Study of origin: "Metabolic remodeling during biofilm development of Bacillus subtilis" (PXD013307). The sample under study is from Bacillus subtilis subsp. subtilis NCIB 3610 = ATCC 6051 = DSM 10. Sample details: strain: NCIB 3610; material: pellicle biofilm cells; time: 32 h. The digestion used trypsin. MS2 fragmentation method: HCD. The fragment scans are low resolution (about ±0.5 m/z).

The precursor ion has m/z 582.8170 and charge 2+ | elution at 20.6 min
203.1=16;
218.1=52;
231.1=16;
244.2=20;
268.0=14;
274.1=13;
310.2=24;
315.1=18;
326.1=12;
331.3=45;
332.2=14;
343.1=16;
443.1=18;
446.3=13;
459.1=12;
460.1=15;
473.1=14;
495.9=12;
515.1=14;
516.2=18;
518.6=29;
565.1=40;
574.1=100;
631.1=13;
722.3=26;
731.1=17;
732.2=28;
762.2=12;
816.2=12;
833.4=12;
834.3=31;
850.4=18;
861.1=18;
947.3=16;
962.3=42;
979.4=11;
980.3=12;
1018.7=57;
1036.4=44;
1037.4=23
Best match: KGEKFEDLAK, probability 99%
Calculated monoisotopic mass: 1163.6186 Da | Bonds covered: 7 of 9 | Organism: Bacillus subtilis
Identified fragments:
ion	m/z
prec-18^2+	574.1
y2	218.1
y3	331.3
y9	1036.4
b7	834.3
y9^2+	518.6
y6	722.3
y9 iso1	1037.4
b4	443.1
b3	315.1
y7	850.4
b8	947.3
y4	446.3
b7-18	816.2
y7-17	833.4
y8	979.4